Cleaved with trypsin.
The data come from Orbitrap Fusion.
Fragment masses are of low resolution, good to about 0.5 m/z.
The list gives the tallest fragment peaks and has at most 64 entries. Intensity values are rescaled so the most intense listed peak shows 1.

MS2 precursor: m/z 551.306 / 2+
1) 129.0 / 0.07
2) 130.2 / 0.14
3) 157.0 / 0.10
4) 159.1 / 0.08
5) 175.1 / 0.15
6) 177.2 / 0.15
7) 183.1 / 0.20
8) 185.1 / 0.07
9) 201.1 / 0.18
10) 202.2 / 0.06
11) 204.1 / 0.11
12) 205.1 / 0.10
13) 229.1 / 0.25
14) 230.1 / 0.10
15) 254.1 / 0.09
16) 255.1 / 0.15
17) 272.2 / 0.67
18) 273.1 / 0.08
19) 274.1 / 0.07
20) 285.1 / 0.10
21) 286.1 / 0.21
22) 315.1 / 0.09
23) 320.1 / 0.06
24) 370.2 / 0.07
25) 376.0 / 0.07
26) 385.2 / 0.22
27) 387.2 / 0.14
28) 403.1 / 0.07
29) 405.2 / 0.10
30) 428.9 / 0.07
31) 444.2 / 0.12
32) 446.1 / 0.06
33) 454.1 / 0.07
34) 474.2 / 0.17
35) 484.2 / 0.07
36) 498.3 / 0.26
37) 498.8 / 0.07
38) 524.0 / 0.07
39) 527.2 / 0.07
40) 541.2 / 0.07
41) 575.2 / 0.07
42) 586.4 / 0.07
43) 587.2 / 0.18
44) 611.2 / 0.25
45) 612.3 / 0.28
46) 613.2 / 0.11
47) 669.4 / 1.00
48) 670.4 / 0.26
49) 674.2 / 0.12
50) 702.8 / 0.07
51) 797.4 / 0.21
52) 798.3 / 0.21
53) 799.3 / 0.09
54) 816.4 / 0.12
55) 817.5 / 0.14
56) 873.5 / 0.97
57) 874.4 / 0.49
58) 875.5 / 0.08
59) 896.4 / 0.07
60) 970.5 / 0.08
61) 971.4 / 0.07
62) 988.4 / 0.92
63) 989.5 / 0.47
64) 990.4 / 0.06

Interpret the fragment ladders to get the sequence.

The neutral mass calculated from the precursor m/z 551.306 and charge 2+ is 1100.597 Da.

y series read C-terminus first; origin at water plus a proton (19.018):
y1 175.1: +156.1 = R
y2 272.2: +97.1 = P
y3 385.2: +113.0 = L/I
y4 498.3: +113.1 = L/I
y5 612.3: +114.0 = N
y6 669.4: +57.1 = G
y7 816.4: +147.0 = F
y8 873.5: +57.1 = G
y9 988.4: +114.9 = D
MH+ minus the last y ion: 113.2 = L/I

b ladder, starting at 1.007 for a proton, read from the N-terminus:
b2 229.1: +228.1 = a gap consistent with D + L/I, or E + V, or M + P, or N + N
b3 286.1: +57.0 = G

It matches IDGFGNLIPR, which is 1100.598 Da by calculation. The mass differences alone cannot distinguish L from I.

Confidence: 99%
Interpreted peaks: y1 = 175.1, y2 = 272.2, y3 = 385.2, y4 = 498.3, y5 = 612.3, y6 = 669.4, y7 = 816.4, y8 = 873.5, y9 = 988.4, b2 = 229.1, b3 = 286.1, y1-H2O = 157.0, y2-H2O = 254.1, y2-NH3 = 255.1, y9-H2O = 970.5, b6-H2O = 586.4, b6-NH3 = 587.2, a2 = 201.1, a4 = 405.2, y5 isotope = 613.2, y6 isotope = 670.4, y8 isotope = 874.4, y9 isotope = 989.5